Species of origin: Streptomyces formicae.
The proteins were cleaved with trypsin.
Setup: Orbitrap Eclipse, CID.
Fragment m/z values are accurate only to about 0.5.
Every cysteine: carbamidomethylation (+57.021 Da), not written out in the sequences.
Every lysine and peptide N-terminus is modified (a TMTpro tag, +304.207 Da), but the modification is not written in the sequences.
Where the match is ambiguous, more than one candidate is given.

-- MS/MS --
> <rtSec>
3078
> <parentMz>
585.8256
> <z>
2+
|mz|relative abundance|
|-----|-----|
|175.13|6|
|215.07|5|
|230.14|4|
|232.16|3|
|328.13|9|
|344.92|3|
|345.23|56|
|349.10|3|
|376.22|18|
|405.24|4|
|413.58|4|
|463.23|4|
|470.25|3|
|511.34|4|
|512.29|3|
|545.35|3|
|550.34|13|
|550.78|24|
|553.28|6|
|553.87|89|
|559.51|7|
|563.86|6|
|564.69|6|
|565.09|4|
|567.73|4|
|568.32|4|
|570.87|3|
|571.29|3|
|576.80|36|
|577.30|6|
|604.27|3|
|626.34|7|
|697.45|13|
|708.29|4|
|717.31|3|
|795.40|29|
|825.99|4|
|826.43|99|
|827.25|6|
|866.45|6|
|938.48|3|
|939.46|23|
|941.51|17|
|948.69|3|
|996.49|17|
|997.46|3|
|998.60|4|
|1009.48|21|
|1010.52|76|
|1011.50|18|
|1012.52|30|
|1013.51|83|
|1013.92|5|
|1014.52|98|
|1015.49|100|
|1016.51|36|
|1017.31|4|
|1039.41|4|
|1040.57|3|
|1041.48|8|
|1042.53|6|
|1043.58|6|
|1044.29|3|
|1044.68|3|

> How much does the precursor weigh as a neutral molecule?
With 1.00728 as the proton mass, (m/z − 1.00728) × 2 = 1169.637 Da.

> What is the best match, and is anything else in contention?
ASYAELGR
Match confidence: 99%

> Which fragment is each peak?
b(5): 826.43
y(3): 345.23
prec-18(2+): 576.80
y(7): 795.40
b(6): 939.46
b(1): 376.22
b(7): 996.49
b(4): 697.45
y(3)-17: 328.13
b(3): 626.34
b(5) 13C: 827.25
y(1): 175.13
y(2)-17: 215.07
b(2): 463.23
y(6): 708.29
y(5): 545.35
y(2): 232.16
b(7) 13C: 997.46

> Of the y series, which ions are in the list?
y1, y2, y3, y5, y6 and y7.

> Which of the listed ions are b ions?
b1, b2, b3, b4, b5, b6 and b7.

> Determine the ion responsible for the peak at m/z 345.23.
m/z 345.23 is identified as y(3), representing the last 3 residues (LGR), charge 1+.

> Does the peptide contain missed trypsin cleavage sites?
It has none.